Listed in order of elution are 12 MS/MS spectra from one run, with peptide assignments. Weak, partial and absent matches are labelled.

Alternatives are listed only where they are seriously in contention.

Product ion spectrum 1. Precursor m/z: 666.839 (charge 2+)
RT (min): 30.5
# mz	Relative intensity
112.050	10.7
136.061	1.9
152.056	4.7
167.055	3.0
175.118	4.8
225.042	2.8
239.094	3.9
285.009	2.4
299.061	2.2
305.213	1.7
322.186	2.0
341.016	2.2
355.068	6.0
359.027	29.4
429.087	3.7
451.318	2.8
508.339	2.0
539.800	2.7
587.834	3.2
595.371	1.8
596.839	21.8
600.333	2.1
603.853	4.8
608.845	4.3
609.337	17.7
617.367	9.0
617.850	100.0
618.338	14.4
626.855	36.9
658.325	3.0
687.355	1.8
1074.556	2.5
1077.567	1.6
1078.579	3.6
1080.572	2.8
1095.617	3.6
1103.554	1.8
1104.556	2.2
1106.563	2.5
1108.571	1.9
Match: [TMTpro]-SRS[Phospho]PQAFR (weak, 45%)
Peak identities: 175.118: y(1)+; 322.186: y(2)+; 618.338: y(5)+; 617.367: b(3)-H3PO4+; 687.355: a(3)+; 617.850: p-H3PO4++; 658.325: p-NH3++; 305.213: cleaved tag

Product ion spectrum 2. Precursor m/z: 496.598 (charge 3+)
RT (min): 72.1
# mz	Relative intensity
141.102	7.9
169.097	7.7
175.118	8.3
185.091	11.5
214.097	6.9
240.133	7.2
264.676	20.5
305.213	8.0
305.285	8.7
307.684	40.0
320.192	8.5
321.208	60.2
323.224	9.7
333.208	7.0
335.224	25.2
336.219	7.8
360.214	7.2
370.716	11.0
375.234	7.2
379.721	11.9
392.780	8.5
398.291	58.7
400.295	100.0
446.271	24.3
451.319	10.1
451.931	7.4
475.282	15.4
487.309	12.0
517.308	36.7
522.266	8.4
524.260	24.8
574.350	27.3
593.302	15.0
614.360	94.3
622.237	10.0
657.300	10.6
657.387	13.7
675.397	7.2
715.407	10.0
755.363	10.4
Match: [TMTpro]-TS[Phospho]VTTPAALSR (moderate, 80%); [TMTpro]-T[Phospho]SVTTPAALSR (very weak, 15%)
Peak identities (first sequence): 175.118: y(1)+; 375.234: y(3)+; 446.271: y(4)+; 517.308: y(5)+; 614.360: y(6)+; 307.684: y(6)++; 715.407: y(7)+; 475.282: b(2)-H3PO4+; 574.350: b(3)-H3PO4+; 675.397: b(4)-H3PO4+; 755.363: b(4)-H2O+; 240.133: int(PAA); 305.213: cleaved tag

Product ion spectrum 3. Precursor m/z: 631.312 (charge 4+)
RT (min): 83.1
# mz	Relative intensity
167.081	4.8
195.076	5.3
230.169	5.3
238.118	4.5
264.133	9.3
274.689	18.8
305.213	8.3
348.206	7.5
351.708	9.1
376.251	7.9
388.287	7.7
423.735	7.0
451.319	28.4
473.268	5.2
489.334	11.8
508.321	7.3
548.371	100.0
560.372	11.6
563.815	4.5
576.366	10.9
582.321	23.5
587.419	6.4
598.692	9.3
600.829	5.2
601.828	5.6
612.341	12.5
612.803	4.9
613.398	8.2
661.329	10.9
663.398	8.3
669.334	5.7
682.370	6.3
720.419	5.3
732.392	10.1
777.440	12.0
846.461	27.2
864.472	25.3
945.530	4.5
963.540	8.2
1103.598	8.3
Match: [TMTpro]-ALSSGGSVAS[Phospho]PPPS[Phospho]PAM[Oxidation]PK[TMTpro] (strong, 90%); [TMTpro]-ALSSGGS[Phospho]VASPPPS[Phospho]PAM[Oxidation]PK[TMTpro] (very weak, 5%)
Peak identities (first sequence): 451.319: y(1)+; 548.371: y(2)+; 274.689: y(2)++; 348.206: y(3)++; 612.803: y(8)++; 661.329: y(9)++; 376.251: b(1)+; 489.334: b(2)+; 576.366: b(3)+; 663.398: b(4)+; 720.419: b(5)+; 777.440: b(6)+; 864.472: b(7)+; 963.540: b(8)+; 423.735: y(5)-NH3++; 563.815: y(8)-H3PO4++; 612.341: y(9)-H3PO4++; 846.461: b(7)-H2O+; 945.530: b(8)-H2O+; 1103.598: b(10)-H3PO4+; 305.213: cleaved tag

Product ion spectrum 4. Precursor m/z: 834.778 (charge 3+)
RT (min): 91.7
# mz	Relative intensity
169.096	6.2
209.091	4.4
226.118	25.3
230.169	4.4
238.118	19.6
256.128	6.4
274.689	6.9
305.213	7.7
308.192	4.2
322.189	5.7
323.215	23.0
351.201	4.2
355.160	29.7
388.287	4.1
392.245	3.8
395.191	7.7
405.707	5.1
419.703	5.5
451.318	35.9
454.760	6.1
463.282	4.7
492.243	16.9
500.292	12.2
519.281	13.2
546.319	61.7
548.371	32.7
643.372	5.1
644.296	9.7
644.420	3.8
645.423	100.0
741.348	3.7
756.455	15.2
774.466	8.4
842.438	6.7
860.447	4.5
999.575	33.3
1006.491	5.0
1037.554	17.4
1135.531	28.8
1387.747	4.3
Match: [TMTpro]-SAT[Phospho]PPPAEPASLPQEPPK[TMTpro] (very strong, 98%)
Peak identities: 451.318: y(1)+; 548.371: y(2)+; 274.689: y(2)++; 645.423: y(3)+; 323.215: y(3)++; 774.466: y(4)+; 999.575: y(6)+; 500.292: y(6)++; 392.245: b(1)+; 463.282: b(2)+; 644.296: b(3)+; 741.348: b(4)+; 1006.491: b(7)+; 1135.531: b(8)+; 756.455: y(4)-H2O+; 546.319: b(3)-H3PO4+; 643.372: b(4)-H3PO4+; 1037.554: b(8)-H3PO4+; 169.096: int(PA); 226.118: int(PQ); 238.118: int(PAS-H2O); 256.128: int(PAS); 355.160: int(PQE); 395.191: int(PPAE); 492.243: int(PPPAE); 305.213: cleaved tag

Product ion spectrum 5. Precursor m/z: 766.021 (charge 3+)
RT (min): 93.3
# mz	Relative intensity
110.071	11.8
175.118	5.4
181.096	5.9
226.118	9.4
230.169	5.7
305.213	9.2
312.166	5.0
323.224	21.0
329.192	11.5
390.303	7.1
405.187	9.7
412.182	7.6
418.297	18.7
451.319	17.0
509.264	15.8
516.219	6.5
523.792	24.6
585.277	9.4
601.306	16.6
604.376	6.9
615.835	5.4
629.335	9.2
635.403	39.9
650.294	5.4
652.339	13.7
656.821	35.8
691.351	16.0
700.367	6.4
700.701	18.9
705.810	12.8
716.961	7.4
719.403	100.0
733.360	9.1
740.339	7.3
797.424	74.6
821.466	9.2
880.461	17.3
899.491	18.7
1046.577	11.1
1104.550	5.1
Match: [TMTpro]-IWDPT[Phospho]PSHT[Phospho]PAGAATPGR (very strong, 99%)
Peak identities: 175.118: y(1)+; 329.192: y(3)+; 629.335: y(7)+; 700.367: y(8)+; 797.424: y(9)+; 650.294: y(13)++; 418.297: b(1)+; 604.376: b(2)+; 719.403: b(3)+; 312.166: y(3)-NH3+; 880.461: y(10)-H3PO4+; 509.264: y(11)-H3PO4++; 1104.550: y(12)-H3PO4+; 601.306: y(13)-H3PO4++; 740.339: y(15)-H3PO4++; 899.491: b(5)-H3PO4+; 390.303: a(1)+; 733.360: p-H3PO4+++; 226.118: int(PAG); 110.071: immonium H; 305.213: cleaved tag

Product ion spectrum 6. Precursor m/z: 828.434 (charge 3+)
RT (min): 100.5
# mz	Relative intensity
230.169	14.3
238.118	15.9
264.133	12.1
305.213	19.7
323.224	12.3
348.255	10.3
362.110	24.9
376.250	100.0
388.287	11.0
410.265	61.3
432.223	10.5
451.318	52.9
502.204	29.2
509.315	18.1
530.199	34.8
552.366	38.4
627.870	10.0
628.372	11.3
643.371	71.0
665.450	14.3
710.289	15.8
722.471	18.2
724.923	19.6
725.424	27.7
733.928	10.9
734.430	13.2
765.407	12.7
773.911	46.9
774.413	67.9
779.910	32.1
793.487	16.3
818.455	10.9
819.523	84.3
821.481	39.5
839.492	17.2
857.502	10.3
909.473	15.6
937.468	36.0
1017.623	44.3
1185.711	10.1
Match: [TMTpro]-APST[Phospho]PVPPS[Phospho]PAPTPGLTK[TMTpro] (moderate, 80%); [TMTpro]-APS[Phospho]TPVPPS[Phospho]PAPTPGLTK[TMTpro] (very weak, 20%)
Peak identities (first sequence): 451.318: y(1)+; 552.366: y(2)+; 665.450: y(3)+; 722.471: y(4)+; 819.523: y(5)+; 410.265: y(5)++; 1017.623: y(7)+; 509.315: y(7)++; 1185.711: y(9)+; 773.911: y(12)++; 376.250: b(1)+; 937.468: b(6)+; 627.870: y(10)-H3PO4++; 724.923: y(12)-H3PO4++; 643.371: b(4)-H3PO4+; 839.492: b(6)-H3PO4+; 348.255: a(1)+; 909.473: a(6)+; 362.110: int(PPS[Phospho]); 530.199: int(PPS[Phospho]PA); 305.213: cleaved tag; 628.372: y(10)-H3PO4++ 13C; 725.424: y(12)-H3PO4++ 13C; 774.413: y(12)++ 13C

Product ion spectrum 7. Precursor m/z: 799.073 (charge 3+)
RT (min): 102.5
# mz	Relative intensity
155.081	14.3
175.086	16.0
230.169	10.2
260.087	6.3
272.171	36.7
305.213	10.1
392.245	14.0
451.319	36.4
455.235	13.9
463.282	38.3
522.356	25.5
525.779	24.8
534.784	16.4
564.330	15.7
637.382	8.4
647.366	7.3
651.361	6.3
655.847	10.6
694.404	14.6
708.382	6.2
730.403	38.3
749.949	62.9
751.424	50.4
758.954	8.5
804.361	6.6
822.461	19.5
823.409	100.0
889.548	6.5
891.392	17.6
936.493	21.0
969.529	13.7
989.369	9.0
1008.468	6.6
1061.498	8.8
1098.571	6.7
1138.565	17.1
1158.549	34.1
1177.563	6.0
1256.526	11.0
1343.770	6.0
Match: [TMTpro]-SAPST[Phospho]PTGTLEFAGGDAK[TMTpro] (strong, 95%)
Peak identities: 451.319: y(1)+; 522.356: y(2)+; 637.382: y(3)+; 694.404: y(4)+; 751.424: y(5)+; 822.461: y(6)+; 969.529: y(7)+; 1098.571: y(8)+; 392.245: b(1)+; 463.282: b(2)+; 647.366: b(4)+; 730.403: b(5)-H3PO4+; 1008.468: b(7)-H2O+; 305.213: cleaved tag

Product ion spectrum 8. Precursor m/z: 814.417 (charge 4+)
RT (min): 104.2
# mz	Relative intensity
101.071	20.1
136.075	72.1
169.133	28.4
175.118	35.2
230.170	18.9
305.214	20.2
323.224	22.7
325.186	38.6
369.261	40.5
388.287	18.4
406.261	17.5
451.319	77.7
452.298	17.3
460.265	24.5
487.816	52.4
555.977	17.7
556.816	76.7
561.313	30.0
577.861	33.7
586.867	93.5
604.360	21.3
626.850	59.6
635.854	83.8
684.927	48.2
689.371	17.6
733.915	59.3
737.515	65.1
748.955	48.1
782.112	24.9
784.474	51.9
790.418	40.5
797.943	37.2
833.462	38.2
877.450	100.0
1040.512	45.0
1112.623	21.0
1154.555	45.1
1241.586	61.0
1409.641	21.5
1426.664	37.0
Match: [TMTpro]-K[TMTpro]PS[Phospho]APTPVQAYGQSNYSTQTWVR (very strong, 98%)
Peak identities: 175.118: y(1)+; 460.265: y(3)+; 561.313: y(4)+; 689.371: y(5)+; 790.418: y(6)+; 877.450: y(7)+; 1040.512: y(8)+; 1154.555: y(9)+; 1241.586: y(10)+; 1426.664: y(12)+; 737.515: b(1)+; 369.261: b(1)++; 635.854: b(6)++; 733.915: b(8)++; 797.943: b(9)++; 833.462: b(10)++; 1409.641: y(12)-NH3+; 452.298: b(3)-H3PO4++; 487.816: b(4)-H3PO4++; 586.867: b(6)-H3PO4++; 626.850: b(6)-H2O++; 684.927: b(8)-H3PO4++; 748.955: b(9)-H3PO4++; 784.474: b(10)-H3PO4++; 325.186: int(PVQ); 101.071: immonium Q; 136.075: immonium Y; 305.214: cleaved tag

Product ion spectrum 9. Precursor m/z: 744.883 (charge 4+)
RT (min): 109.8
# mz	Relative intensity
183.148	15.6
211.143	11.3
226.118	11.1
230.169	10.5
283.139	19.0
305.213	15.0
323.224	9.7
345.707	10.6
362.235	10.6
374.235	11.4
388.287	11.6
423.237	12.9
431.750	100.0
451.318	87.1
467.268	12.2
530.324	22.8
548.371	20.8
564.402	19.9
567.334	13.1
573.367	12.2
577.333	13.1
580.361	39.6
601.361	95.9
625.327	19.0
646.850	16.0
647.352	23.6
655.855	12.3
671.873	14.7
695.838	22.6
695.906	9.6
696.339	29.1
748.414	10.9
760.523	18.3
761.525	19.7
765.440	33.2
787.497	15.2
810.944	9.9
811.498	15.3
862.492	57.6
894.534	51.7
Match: [TMTpro]-GPAAPLT[Phospho]PGPQS[Phospho]PPTPLAPGQEK[TMTpro] (weak, 50%); [TMTpro]-GPAAPLT[Phospho]PGPQSPPT[Phospho]PLAPGQEK[TMTpro] (very weak, 25%); [TMTpro]-GPAAPLTPGPQS[Phospho]PPT[Phospho]PLAPGQEK[TMTpro] (very weak, 10%)
Peak identities (first sequence): 451.318: y(1)+; 580.361: y(2)+; 765.440: y(4)+; 862.492: y(5)+; 431.750: y(5)++; 467.268: y(6)++; 362.235: b(1)+; 530.324: b(3)+; 601.361: b(4)+; 811.498: b(6)+; 345.707: y(3)-H2O++; 748.414: y(4)-NH3+; 423.237: y(5)-NH3++; 894.534: b(7)-H3PO4+; 573.367: a(4)+; 183.148: int(PL-CO); 211.143: int(PL); 226.118: int(PQ); 283.139: int(GPQ); 577.333: int(PPTPLA); 305.213: cleaved tag

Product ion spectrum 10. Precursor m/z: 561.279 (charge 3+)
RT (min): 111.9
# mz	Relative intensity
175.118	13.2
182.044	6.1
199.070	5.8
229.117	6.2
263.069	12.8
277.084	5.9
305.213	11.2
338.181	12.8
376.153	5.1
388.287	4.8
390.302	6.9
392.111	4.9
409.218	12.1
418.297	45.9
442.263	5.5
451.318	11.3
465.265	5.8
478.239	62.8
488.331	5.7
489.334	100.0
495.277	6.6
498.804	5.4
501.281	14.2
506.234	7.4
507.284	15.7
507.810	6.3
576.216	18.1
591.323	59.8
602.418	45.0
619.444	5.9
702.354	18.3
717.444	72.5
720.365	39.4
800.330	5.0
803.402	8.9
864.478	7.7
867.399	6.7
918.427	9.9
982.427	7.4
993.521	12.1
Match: [TMTpro]-LALDM[Oxidation]EIS[Phospho]AYR (very strong, 99%)
Peak identities: 175.118: y(1)+; 338.181: y(2)+; 409.218: y(3)+; 576.216: y(4)+; 418.297: b(1)+; 489.334: b(2)+; 602.418: b(3)+; 717.444: b(4)+; 864.478: b(5)+; 993.521: b(6)+; 478.239: y(4)-H3PO4+; 591.323: y(5)-H3PO4+; 720.365: y(6)-H3PO4+; 800.330: y(6)-H2O+; 867.399: y(7)-H3PO4+; 982.427: y(8)-H3PO4+; 390.302: a(1)+; 229.117: int(LD); 263.069: int(DM[Oxidation]); 277.084: int(M[Oxidation]E); 376.153: int(LDM[Oxidation]); 392.111: int(DM[Oxidation]E); 305.213: cleaved tag

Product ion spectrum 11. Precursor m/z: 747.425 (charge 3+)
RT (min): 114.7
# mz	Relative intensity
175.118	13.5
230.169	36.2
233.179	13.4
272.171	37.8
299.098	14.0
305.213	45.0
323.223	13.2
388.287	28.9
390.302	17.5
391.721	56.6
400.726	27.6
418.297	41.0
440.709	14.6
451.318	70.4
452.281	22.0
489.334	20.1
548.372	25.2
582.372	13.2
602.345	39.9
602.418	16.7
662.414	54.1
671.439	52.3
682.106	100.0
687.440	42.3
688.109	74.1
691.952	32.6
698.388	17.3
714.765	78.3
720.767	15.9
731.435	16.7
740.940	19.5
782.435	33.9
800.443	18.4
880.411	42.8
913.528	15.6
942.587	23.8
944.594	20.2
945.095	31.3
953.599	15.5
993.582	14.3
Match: [TMTpro]-IAIS[Phospho]PLK[TMTpro]S[Phospho]PNK[TMTpro] (very strong, 99%)
Peak identities: 451.318: y(1)+; 662.414: y(3)+; 418.297: b(1)+; 489.334: b(2)+; 602.418: b(3)+; 731.435: y(4)-H3PO4+; 582.372: y(5)-H3PO4++; 687.440: y(7)-H3PO4++; 671.439: b(4)-H3PO4+; 740.940: b(8)-H3PO4++; 390.302: a(1)+; 714.765: p-H3PO4+++; 305.213: cleaved tag

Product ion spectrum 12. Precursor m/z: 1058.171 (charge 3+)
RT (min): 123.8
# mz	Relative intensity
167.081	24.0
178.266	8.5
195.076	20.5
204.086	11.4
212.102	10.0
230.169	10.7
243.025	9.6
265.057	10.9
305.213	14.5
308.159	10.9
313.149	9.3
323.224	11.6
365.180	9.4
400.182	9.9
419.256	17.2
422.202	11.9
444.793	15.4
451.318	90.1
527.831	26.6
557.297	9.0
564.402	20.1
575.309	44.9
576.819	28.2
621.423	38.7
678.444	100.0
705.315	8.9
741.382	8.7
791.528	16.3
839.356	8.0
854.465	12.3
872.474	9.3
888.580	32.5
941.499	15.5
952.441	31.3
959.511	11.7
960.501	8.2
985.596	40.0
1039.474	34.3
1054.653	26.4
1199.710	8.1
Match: [TMTpro]-NSS[Phospho]PSISPNTSFASDGSPS[Phospho]PLGGIK[TMTpro] (moderate, 75%); [TMTpro]-NS[Phospho]SPSISPNTSFASDGSPS[Phospho]PLGGIK[TMTpro] (very weak, 15%)
Peak identities (first sequence): 451.318: y(1)+; 564.402: y(2)+; 621.423: y(3)+; 678.444: y(4)+; 791.528: y(5)+; 888.580: y(6)+; 444.793: y(6)++; 576.819: y(8)++; 419.256: b(1)+; 1054.653: y(8)-H3PO4+; 527.831: y(8)-H3PO4++; 575.309: b(3)-H3PO4+; 839.356: b(5)-H2O+; 872.474: b(6)-H3PO4+; 952.441: b(6)-H2O+; 959.511: b(7)-H3PO4+; 1039.474: b(7)-H2O+; 212.102: int(PN); 265.057: int(S[Phospho]P); 313.149: int(PNT); 400.182: int(SPNT); 305.213: cleaved tag

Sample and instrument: Phosphoproteomics runs (pSer/pThr/pTyr) of TMT-labelled multiplexed samples, acquired in several TMT batches, each fractionated before LC-MS. Sample details: fraction: 1. The digest was prepared with trypsin. Tandem mass spectra were obtained by HCD.